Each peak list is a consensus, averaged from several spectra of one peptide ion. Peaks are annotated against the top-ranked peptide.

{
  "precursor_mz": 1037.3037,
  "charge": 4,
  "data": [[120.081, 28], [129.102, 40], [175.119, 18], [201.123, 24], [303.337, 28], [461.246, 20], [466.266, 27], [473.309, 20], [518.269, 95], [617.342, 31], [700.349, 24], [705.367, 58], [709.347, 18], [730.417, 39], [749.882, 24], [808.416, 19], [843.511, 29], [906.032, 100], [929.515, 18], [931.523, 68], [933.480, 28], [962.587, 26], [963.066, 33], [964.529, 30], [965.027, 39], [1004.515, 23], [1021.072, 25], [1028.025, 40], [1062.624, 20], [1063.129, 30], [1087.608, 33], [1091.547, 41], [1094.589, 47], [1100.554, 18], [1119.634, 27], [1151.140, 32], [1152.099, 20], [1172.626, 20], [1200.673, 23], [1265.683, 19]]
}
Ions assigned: 473.309 = y5; 931.523 = y9; 466.266 = y9^2; 1087.608 = y11; 964.529 = y19^2; 1021.072 = y20^2; 1094.589 = y21^2; 1151.140 = y22^2; 129.102 = y1-H2O; 120.081 = imm. F; 965.027 = y19^2 iso1
Call: LEKLDIATGETVEFAEVLM[Oxidation]IANGEEVKIGVPFVDGGVIK (high)
PTMs: oxidation on M19; Elemental formula: C187H305N43O60S; Monoisotopic mass: 4145.1858 Da; Explained intensity: 30%; Cleavages seen: 7 of 38

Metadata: The material is from Escherichia coli. For these spectra the fragmentation method was HCD.